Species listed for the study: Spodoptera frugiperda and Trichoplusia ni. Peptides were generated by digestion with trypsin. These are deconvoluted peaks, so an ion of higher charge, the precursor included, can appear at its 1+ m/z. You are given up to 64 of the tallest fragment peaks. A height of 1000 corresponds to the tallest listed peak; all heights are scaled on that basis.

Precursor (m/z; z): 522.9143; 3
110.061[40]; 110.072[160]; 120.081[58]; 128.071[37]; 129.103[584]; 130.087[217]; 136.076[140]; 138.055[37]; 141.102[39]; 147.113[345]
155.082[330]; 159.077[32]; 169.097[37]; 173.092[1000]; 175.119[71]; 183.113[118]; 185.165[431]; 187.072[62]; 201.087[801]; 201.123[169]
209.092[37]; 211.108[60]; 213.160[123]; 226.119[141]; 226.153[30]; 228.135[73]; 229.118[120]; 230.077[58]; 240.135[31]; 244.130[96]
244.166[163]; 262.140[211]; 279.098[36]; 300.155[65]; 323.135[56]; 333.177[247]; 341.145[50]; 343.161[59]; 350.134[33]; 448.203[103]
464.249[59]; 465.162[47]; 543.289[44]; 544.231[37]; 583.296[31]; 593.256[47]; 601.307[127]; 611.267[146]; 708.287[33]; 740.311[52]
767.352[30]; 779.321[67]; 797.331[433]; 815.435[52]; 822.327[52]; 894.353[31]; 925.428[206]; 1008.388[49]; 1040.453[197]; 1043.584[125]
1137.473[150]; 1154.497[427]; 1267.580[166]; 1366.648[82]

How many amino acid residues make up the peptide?
The peptide is 14 residues long.

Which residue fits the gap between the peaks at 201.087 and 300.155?
The residue mass of valine (V) is 99.068, which matches the gap of 99.068.

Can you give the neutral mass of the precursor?
It is 1565.721 Da, since (m/z − 1.00728) × 3 gives that value.

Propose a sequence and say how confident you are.
AEVINDKGEYDADK
Posterior probability: 0.99

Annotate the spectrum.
{"129.103": "y1-H2O+", "130.087": "y1-NH3+", "136.076": "imm Y", "147.113": "y1+", "159.077": "internal GE-CO", "173.092": "a2+", "185.165": "internal VI-CO", "187.072": "internal GE", "201.087": "b2+", "201.123": "internal EV-CO", "211.108": "internal EV-H2O", "213.160": "internal VI", "228.135": "internal IN", "229.118": "internal EV", "230.077": "internal ND", "244.130": "y2-H2O+", "262.140": "y2+", "279.098": "internal YD", "300.155": "b3+", "333.177": "y3+", "343.161": "internal IND", "350.134": "internal GEY", "448.203": "y4+", "465.162": "internal GEYD", "593.256": "y5-H2O+", "611.267": "y5+", "740.311": "y6+", "779.321": "y7-H2O+", "797.331": "y7+", "925.428": "y8+", "1040.453": "y9+", "1137.473": "y10-NH3+", "1154.497": "y10+", "1267.580": "y11+", "1366.648": "y12+"}

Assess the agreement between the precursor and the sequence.
We calculate m/z 522.9143, so the error is +0.1 ppm.

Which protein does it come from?
Uncharacterized protein LOC118267979 isoform X1 (LOC118267979, A0A9R0EJ81, Spodoptera frugiperda), residues 94 to 107 (not unique: other genes encoding it, 2).

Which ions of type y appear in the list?
y1, y2, y3, y4, y5, y6, y7, y8, y9, y10, y11 and y12.

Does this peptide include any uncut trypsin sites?
Missed after K7; count 1.